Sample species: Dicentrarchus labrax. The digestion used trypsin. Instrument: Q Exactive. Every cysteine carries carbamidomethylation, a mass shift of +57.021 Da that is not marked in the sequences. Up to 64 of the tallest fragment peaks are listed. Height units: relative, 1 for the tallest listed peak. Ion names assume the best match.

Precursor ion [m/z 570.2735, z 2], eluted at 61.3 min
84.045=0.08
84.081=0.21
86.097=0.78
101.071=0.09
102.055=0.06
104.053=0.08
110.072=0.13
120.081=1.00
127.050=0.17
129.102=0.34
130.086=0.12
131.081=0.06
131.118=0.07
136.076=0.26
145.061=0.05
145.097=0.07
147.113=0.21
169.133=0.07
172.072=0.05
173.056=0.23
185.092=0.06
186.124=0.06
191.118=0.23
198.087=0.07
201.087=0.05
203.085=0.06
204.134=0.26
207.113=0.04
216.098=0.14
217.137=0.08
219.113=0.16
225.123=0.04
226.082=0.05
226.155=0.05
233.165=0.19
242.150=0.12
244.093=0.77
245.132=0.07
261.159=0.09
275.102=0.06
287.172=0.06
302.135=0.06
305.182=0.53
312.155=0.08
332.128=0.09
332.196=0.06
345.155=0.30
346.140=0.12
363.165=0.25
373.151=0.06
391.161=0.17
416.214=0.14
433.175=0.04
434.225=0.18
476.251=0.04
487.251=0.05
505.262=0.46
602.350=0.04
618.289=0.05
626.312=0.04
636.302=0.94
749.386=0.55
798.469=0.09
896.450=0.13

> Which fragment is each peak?
120.081 = immonium F, 636.302 = y6, 86.097 = immonium L/I, 244.093 = b3, 749.386 = y7, 305.182 = y3, 505.262 = y5, 129.102 = y1-H2O, 204.134 = y2, 363.165 = a4, 191.118 = AF-CO internal, 173.056 = b2, 147.113 = y1, 84.081 = immonium K-NH3, 233.165 = FI-CO internal, 434.225 = y4, 391.161 = b4, 219.113 = AF internal, 216.098 = a3, 416.214 = y4-H2O, 896.450 = y8, 130.086 = y1-NH3, 332.128 = MAE internal, 261.159 = FI internal, 84.045 = immonium E-H2O, 104.053 = immonium M, 217.137 = IM-CO internal, 245.132 = IM internal, 287.172 = y3-H2O, 186.124 = y2-H2O, 373.151 = b4-H2O, 332.196 = AFI internal, 102.055 = immonium E, 203.085 = MA internal, 302.135 = AET internal, 145.061 = a2, 618.289 = y6-H2O, 487.251 = y5-H2O, 201.087 = AE internal, 226.082 = b3-H2O, 433.175 = MAET internal

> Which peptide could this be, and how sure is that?
GDAFIMAETGK (confidence 99%)